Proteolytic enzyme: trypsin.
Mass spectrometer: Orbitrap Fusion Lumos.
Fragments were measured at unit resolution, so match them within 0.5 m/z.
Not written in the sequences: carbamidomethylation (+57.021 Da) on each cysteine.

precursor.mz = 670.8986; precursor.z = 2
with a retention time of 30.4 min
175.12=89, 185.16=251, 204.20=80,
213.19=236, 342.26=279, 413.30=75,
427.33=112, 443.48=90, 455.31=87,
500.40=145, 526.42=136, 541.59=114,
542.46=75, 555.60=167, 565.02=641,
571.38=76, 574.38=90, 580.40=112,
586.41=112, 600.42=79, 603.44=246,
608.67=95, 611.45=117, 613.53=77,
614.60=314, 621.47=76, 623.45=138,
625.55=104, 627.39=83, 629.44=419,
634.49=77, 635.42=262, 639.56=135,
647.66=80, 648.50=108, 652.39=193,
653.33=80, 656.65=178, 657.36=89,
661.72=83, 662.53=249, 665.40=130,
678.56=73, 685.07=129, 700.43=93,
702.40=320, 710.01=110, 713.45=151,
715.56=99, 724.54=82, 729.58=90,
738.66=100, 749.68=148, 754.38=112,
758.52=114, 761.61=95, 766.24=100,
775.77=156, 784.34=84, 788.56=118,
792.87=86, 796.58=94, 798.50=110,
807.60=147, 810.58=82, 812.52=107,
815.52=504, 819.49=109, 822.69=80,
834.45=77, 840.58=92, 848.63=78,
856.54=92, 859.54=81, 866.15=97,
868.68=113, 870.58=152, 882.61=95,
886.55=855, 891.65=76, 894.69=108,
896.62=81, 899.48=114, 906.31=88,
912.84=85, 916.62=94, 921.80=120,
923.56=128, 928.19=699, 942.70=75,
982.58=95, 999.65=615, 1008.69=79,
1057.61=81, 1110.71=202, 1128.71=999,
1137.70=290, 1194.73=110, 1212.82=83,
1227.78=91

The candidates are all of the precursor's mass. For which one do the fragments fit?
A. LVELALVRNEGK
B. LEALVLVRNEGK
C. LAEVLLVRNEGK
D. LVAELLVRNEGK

Choice A (LVELALVRNEGK).

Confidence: 99%
Assignments: 185.16 a2; 204.20 y2; 213.19 b2; 342.26 b3; 427.33 a4; 455.31 b4; 500.40 y9(2+); 526.42 b5; 565.02 y10(2+); 603.44 y5; 614.60 y11(2+); 621.47 b6-18; 702.40 y6; 798.50 y7-17; 815.52 y7; 886.55 y8; 894.69 b8; 982.58 y9-17; 999.65 y9; 1008.69 b9; 1110.71 y10-18; 1128.71 y10; 1137.70 b10; 1194.73 b11; 1227.78 y11